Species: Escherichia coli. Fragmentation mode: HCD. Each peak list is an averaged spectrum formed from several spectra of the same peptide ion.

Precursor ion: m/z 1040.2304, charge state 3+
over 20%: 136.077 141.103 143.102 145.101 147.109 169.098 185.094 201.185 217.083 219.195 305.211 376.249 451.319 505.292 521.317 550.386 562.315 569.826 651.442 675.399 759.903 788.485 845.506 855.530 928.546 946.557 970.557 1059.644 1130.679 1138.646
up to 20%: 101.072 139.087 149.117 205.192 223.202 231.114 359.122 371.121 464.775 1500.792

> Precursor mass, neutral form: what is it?
Take the m/z, subtract 1.00728, multiply what remains by 3, and you get 3117.669 Da.

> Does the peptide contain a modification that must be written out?
Yes. To report: an iTRAQ 8-plex tag on the N-terminus, deamidation on N20 and an iTRAQ 8-plex tag on K25.

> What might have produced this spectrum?
[iTRAQ8plex]-AEGILGTIAGDDTIFTTPAN[Deamidated]GFTVK[iTRAQ8plex] [confident, 99%]

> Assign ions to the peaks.
451.319	y1 +K[iTRAQ8plex]
550.386	y2 +V
651.442	y3 +T
855.530	y5 +GF
970.557	y6 +N[Deamidated]
1138.646	y8 +PA
569.826	y8^2
376.249	b1 +[iTRAQ8plex]-A
505.292	b2 +E
562.315	b3 +G
675.399	b4 +I
788.485	b5 +L
845.506	b6 +G
946.557	b7 +T
1059.644	b8 +I
1130.679	b9 +A
928.546	b7-H2O
1500.792	b13-H2O
141.103	int PA-CO
169.098	int PA
217.083	int DT
359.122	int AGDD
305.211	whole tag

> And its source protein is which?
Arginine repressor (argR, P0A6D0), residues 118 to 142.

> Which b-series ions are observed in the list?
b1, b2, b3, b4, b5, b6, b7, b8 and b9.